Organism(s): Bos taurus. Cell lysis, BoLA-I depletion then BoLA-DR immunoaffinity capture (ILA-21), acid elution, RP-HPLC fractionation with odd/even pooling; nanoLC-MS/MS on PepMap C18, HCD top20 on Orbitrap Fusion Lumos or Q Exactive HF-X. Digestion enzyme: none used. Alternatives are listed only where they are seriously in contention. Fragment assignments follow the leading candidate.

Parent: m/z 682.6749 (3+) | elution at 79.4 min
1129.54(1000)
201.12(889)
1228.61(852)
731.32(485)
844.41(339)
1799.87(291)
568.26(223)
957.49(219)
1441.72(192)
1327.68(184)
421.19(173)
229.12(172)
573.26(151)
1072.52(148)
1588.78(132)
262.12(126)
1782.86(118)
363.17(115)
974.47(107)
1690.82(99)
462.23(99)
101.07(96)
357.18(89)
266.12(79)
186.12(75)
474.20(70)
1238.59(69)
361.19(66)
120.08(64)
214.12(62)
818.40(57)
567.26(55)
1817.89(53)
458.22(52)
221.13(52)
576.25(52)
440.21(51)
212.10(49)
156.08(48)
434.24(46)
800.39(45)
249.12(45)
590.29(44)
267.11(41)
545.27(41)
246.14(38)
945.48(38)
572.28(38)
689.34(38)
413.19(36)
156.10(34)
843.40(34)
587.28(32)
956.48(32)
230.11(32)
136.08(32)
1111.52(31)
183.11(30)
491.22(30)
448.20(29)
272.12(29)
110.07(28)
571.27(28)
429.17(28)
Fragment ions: imm. Q (101.07), imm. H (110.07), imm. F (120.08), imm. Y (136.08), y1+ (156.08), internal NV-CO (186.12), a2+ (201.12), internal QT-H2O (212.10), internal NV (214.12), internal TF-CO (221.13), b2+ (229.12), internal QT (230.11), internal TF (249.12), internal FN (262.12), y2-H2O+ (266.12), y2-NH3+ (267.11), internal VGD (272.12), b3+ (357.18), internal FNV (361.19), internal TFN (363.17), internal FHQ (413.19), y3+ (421.19), b4-H2O+ (440.21), internal YFH (448.20), b4+ (458.22), internal TFNV (462.23), internal QTFN (491.22), y4+ (568.26), internal YFHQ (576.25), b5-H2O+ (587.28), y5+ (731.32), b7-H2O+ (800.39), b7+ (818.40), y6+ (844.41), b9-H2O+ (956.48), y7+ (957.49), y8+ (1072.52), y9-H2O+ (1111.52), y9+ (1129.54), y10+ (1228.61), y11+ (1327.68), y12+ (1441.72), y13+ (1588.78), y15-H2O+ (1799.87), y15+ (1817.89)
Candidate: DIQTFNVVGDLLYFHQH
Reliability: almost certain, 99%
PTMs: none
Chemical formula: C95H136N24O27
Monoisotopic mass: 2045.0007 Da
Precursor error: +1.1 ppm
Explained intensity: 86%
Cleavages seen: 14 of 16
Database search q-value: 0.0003
Order not fixed by the main ion series: D1-I2, H15-Q16